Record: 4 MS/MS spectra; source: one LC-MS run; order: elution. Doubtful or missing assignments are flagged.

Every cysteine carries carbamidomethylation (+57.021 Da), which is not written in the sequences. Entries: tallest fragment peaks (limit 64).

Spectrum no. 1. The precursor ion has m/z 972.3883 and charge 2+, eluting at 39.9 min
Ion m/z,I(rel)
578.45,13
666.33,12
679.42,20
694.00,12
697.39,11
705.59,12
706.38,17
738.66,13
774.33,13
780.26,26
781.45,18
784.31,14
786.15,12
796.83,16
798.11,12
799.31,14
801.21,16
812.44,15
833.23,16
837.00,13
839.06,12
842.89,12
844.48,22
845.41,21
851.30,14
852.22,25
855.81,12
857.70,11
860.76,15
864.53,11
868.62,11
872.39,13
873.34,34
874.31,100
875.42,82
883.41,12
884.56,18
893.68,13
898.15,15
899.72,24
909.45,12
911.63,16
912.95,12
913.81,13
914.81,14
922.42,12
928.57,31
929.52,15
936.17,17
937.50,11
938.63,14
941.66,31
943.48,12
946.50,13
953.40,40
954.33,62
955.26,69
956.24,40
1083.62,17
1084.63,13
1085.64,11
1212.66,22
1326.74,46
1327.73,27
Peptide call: TCQDINE[+14.0157]CETTNECR
Match confidence: speculative
Next best: TCQDINECE[+14.0157]TTNECR (speculative)
These differ only in where the modification sits.
Neutral mass: 1942.762 Da
Explained peaks (top candidate): 1326.74 [y10], 1327.73 [y10 M+1], 780.26 [y6], 1212.66 [y9], 679.42 [y5], 578.45 [y4], 909.45 [y7]

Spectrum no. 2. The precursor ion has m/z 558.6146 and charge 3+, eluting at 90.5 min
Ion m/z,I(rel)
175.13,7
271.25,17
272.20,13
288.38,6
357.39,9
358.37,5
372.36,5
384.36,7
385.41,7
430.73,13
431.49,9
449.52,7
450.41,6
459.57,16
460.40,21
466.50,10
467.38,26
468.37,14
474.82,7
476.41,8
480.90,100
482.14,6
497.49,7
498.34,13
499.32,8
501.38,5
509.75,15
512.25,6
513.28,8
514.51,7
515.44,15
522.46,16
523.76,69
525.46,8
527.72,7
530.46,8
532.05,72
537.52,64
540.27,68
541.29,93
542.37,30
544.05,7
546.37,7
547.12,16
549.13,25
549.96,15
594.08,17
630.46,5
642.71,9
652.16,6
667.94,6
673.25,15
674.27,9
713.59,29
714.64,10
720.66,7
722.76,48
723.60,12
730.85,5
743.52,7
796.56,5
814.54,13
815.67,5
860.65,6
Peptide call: FSHEEIAM[+15.9949]AT[-18.0106]VTALR
Match confidence: tentative
Next best: FSHEEIAM[+15.9949]ATVT[-18.0106]ALR (speculative)
These differ only in where the modification sits.
Neutral mass: 1672.822 Da
Explained peaks (top candidate): 480.90 [y13+++], 713.59 [y7], 460.40 [y4], 271.25 [y2-NH3], 814.54 [b7], 430.73 [y8++], 466.50 [y9++], 714.64 [y7 M+1], 357.39 [y7++], 642.71 [y6], 175.13 [y1], 743.52 [b6], 720.66 [y13++], 288.38 [y2], 860.65 [y8], 652.16 [y12++], 630.46 [b5], 815.67 [b7 M+1], 501.38 [b4]

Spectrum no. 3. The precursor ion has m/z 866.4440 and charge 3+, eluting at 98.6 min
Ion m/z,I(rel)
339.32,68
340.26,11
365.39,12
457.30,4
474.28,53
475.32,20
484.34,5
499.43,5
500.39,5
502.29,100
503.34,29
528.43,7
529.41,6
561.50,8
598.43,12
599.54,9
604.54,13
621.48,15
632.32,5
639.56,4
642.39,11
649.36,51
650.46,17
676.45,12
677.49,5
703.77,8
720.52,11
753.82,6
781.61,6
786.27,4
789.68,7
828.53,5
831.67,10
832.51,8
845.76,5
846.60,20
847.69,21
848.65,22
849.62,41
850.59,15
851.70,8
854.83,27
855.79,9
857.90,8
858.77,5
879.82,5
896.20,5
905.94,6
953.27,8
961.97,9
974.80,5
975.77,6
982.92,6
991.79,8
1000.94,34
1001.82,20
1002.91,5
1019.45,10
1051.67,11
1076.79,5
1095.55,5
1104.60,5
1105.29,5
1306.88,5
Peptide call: VDKGVVPLAGTDGETTT[-18.0106]QGLDGLSER
Match confidence: speculative
Next best: VDKGVVPLAGT[-18.0106]DGETTTQGLDGLSER (speculative); VDKGVVPLAGTDGETT[-18.0106]TQGLDGLSER (speculative)
These differ only in where the modification sits.
Neutral mass: 2596.310 Da
Explained peaks (top candidate): 1000.94 [y20++], 846.60 [y8], 676.45 [y6], 598.43 [b6], 720.52 [b15++], 1019.45 [b21++], 831.67 [y16++], 961.97 [b20++], 991.79 [y20-H2O++], 561.50 [y5], 879.82 [b9], 499.43 [b5], 828.53 [y8-H2O]

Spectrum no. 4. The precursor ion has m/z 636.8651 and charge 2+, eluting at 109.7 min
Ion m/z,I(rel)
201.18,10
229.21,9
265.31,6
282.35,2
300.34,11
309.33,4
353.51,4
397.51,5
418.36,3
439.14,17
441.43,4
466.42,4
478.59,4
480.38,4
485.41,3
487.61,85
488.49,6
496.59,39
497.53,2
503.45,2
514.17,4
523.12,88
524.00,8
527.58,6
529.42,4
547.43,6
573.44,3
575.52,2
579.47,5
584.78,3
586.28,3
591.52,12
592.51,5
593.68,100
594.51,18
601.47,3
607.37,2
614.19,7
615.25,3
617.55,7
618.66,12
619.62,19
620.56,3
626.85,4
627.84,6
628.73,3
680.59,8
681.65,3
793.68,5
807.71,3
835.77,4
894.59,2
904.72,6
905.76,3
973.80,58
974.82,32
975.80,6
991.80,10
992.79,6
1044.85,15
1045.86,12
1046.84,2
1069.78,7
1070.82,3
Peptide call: no peptide assigned
Neutral mass: 1271.716 Da

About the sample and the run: The sample derives from Homo sapiens. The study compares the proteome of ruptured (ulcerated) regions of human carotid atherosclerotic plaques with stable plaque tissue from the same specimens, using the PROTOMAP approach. The digest was prepared with trypsin. Acquired with CID fragmentation. The fragment scans are low resolution (about ±0.5 m/z).